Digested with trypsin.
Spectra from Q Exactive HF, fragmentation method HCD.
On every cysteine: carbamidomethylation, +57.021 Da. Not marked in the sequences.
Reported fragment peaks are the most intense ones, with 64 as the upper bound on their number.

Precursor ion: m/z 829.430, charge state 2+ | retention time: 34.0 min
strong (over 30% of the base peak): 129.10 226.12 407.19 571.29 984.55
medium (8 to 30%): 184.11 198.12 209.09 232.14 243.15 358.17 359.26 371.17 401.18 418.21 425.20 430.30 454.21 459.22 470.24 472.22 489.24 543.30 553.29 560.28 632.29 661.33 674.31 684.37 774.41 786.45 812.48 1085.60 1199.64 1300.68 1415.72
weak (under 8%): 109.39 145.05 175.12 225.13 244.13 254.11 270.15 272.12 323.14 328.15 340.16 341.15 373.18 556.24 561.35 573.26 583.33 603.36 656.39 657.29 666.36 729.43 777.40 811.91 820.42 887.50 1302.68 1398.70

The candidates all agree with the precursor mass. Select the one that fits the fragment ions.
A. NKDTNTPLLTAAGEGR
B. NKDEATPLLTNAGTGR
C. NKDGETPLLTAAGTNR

A, NKDTNTPLLTAAGEGR. In terms of matched b and y ions, the counts are 19 for A, 6 for B and 5 for C.

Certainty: almost certain
Labelled peaks: y1 (175.12); b2-18 (225.13); b2-17 (226.12); y2 (232.14); b2 (243.15); int. KD (244.13); b3-18 (340.16); b3-17 (341.15); b3 (358.17); y4 (418.21); b4 (459.22); y5 (489.24); y11^2 (543.30); b5-17 (556.24); y6 (560.28); b5 (573.26); b6-17 (657.29); y7 (661.33); b6 (674.31); y8 (774.41); prec-18^2 (820.42); y9 (887.50); y10 (984.55); y11 (1085.60); y12 (1199.64); y13 (1300.68); y14 (1415.72)